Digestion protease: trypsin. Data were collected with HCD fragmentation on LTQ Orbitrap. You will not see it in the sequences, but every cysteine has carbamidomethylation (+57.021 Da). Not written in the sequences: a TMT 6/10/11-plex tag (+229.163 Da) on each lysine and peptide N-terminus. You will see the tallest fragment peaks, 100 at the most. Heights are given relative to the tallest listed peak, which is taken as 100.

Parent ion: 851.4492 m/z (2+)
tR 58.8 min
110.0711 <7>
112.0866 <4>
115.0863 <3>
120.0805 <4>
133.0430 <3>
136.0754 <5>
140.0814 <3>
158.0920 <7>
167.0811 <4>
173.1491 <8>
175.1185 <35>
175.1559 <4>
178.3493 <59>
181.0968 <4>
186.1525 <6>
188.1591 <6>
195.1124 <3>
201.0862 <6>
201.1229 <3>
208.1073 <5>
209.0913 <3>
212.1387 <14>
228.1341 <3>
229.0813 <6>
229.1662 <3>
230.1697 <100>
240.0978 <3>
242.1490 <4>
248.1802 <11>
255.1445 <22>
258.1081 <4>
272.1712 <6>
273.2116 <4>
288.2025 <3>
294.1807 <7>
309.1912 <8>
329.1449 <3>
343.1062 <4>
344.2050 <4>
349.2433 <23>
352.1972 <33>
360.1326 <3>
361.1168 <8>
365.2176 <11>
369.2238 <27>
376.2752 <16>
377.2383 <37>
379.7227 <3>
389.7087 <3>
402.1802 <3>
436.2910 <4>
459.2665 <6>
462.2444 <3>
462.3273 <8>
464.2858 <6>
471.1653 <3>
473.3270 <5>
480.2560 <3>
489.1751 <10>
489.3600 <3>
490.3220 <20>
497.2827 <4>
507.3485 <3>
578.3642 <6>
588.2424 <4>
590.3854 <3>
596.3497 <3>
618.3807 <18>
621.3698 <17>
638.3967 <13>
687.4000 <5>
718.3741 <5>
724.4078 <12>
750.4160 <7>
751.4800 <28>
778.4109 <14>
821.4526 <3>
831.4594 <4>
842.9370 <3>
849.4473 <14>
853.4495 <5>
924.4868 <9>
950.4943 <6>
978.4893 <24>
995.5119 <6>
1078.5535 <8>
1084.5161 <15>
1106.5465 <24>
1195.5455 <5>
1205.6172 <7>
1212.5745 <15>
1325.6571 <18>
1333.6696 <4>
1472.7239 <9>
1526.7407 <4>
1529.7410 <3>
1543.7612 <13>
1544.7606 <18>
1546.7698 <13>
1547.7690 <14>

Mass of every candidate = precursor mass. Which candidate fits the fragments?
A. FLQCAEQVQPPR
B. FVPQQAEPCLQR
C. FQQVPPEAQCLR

(A)

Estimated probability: 99%
Assignments: 112.0866 is R-NH3 immonium; 120.0805 is F immonium; 133.0430 is C(cam) immonium; 158.0920 is y1-NH3; 175.1185 is y1; 195.1124 is internal PP; 201.0862 is internal AE; 228.1341 is internal QV; 230.1697 is whole tag; 240.0978 is internal EQ-H2O; 242.1490 is internal LQ; 255.1445 is y2-NH3; 258.1081 is internal EQ; 272.1712 is y2; 329.1449 is internal AEQ; 343.1062 is internal CAE-H2O; 349.2433 is a1; 352.1972 is y3-NH3; 360.1326 is internal QCA; 361.1168 is internal CAE; 369.2238 is y3; 377.2383 is b1; 402.1802 is internal LQC; 462.3273 is a2; 480.2560 is y4-NH3; 489.1751 is internal QCAE; 490.3220 is b2; 497.2827 is y4; 590.3854 is a3; 596.3497 is y5; 618.3807 is b3; 724.4078 is y6; 750.4160 is a4; 778.4109 is b4; 821.4526 is a5; 842.9370 is precursor-NH3++; 849.4473 is b5; 853.4495 is y7; 924.4868 is y8; 950.4943 is a6; 978.4893 is b6; 1078.5535 is a7; 1084.5161 is y9; 1106.5465 is b7; 1195.5455 is y10-NH3; 1205.6172 is b8; 1212.5745 is y10; 1325.6571 is y11; 1333.6696 is b9